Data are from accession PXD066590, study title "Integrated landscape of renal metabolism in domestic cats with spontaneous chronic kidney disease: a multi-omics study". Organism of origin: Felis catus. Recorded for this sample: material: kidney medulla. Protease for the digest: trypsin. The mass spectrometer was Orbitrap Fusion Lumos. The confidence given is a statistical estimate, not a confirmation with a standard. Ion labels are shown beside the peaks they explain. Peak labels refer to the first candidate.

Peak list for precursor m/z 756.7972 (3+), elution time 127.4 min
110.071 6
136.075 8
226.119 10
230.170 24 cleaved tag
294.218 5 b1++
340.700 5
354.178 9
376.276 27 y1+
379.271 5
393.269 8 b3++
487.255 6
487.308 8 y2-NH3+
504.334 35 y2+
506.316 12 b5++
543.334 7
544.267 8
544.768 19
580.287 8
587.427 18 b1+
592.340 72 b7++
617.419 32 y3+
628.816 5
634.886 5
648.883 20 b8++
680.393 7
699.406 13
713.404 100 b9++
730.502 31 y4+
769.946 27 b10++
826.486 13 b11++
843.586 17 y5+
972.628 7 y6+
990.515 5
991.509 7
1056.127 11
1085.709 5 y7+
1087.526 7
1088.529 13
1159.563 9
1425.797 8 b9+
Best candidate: (+229.16)-K(+229.16)PTPEGDLEILLQK(+229.16) - firm, 99%
Molecular formula: C95[13C]12H181N20[15N]3O29
Monoisotopic mass: 2267.3709 Da
Mass error: -0.5 ppm
Bonds covered: 10 of 13
From protein: Beta-lactoglobulin (LGB, P02754)
Peptide ends: one end was not made by the enzyme
Residues the ladder does not order: P2-T3, P4-E5, G6-D7